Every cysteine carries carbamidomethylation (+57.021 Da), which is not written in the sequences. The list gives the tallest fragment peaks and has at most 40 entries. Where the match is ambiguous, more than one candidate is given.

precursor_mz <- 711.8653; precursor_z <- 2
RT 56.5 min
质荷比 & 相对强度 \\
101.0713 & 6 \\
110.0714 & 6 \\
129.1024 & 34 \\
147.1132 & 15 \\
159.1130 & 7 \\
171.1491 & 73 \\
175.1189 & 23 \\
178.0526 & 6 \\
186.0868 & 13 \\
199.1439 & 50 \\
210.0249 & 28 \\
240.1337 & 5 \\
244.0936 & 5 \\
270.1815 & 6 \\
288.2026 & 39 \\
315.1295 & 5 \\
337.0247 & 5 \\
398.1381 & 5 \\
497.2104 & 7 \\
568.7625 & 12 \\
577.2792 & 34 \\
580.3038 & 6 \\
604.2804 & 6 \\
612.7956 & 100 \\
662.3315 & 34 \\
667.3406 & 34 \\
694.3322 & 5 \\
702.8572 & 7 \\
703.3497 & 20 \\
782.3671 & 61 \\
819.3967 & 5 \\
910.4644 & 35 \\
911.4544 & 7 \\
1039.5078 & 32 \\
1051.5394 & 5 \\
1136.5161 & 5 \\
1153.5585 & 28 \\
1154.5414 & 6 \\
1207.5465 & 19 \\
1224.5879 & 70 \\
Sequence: VVANEKDSYELR (prob. 99%)
Mods: none
Precursor mass error: +0.7 ppm
Matched intensity: 82%
Bond coverage: 10 of 11
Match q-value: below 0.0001
Protein: Large ribosomal subunit protein eL22 (RpL22, P50887)
Precursor neutral mass: 1421.716 Da
What each peak is: [(171.1491, "a2"), (175.1189, "y1"), (186.0868, "int(AN)"), (199.1439, "b2"), (244.0936, "int(NE)"), (270.1815, "b3"), (288.2026, "y2"), (315.1295, "int(ANE)"), (568.7625, "y9-NH3^2"), (577.2792, "y9^2"), (580.3038, "y4"), (604.2804, "y10-NH3^2"), (612.7956, "y10^2"), (662.3315, "y11^2"), (667.3406, "y5"), (702.8572, "precursor-H2O^2"), (703.3497, "precursor-NH3^2"), (782.3671, "y6"), (910.4644, "y7"), (1039.5078, "y8"), (1136.5161, "y9-NH3"), (1153.5585, "y9"), (1207.5465, "y10-NH3"), (1224.5879, "y10")]

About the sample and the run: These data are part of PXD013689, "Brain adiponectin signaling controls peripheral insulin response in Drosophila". The material is from Drosophila melanogaster. Experimental condition: material: whole larvae lysate; extract: anti-Myc immunoprecipitation. Protein cleavage by trypsin. The instrument was Q Exactive.